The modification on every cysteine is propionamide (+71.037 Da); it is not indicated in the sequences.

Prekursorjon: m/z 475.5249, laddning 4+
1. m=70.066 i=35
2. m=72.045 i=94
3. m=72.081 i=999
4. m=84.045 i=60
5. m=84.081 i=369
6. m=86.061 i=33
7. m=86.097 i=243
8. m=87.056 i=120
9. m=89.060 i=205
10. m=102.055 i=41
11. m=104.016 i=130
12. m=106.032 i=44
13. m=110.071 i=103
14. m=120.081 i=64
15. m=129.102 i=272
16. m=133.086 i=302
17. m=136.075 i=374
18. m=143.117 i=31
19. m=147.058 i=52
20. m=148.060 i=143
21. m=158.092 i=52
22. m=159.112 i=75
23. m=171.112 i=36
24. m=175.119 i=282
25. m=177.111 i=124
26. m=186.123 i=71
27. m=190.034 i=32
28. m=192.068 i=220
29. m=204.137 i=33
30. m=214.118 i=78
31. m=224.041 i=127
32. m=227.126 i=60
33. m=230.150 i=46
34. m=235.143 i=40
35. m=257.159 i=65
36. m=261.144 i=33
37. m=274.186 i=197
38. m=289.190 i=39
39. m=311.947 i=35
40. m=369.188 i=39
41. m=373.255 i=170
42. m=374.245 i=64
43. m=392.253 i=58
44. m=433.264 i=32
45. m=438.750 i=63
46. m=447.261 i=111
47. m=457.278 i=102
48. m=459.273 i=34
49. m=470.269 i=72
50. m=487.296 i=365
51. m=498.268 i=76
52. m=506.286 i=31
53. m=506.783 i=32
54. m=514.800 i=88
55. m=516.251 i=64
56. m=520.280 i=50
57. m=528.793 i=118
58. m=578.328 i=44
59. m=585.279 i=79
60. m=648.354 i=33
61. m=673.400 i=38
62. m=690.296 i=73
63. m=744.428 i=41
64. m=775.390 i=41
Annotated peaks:
175.119,y1 +R
274.186,y2 +V
373.255,y3 +V
487.296,y4 +N
673.400,y6 +SV
744.428,y7 +A
230.150,b2 +KT
447.261,b8++
528.793,b9++ +Y
578.328,b10++ +V
158.092,y1-NH3
257.159,y2-NH3
470.269,y4-NH3
171.112,b3-NH3++
438.750,b8-NH3++
520.280,b9-NH3++
648.354,b12-H2O++
186.123,VN-CO internal
214.118,VN internal
72.081,Imm-V
84.081,Imm-K-NH3
86.097,Imm-L/I
87.056,Imm-N
110.071,Imm-H
136.075,Imm-Y
Rank 1: KTKLGIDHYVASVNVVR
Conf.: confident
Runners-up: -
Chemical formula: C85H143N25O24; Matched intensity: 57%; Organism: Mus musculus; Observed mass: 1898.070 Da; Stretches of unproven order: K1-T2, K3-H8, S12-V13

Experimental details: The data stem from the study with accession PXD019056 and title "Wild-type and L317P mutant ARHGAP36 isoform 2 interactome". Sample from Mus musculus. Conditions of this sample: strain: NIH-3T3; material: fibroblast cells; treatment: retroviral transduction of ARHGAP36-LAP; time: 24 hours after transduction; medium: DMEM with 10% calf serum; extract: LAP tandem affinity purification (anti-GFP and S-protein beads), on-bead digest. Protease for the digest: trypsin.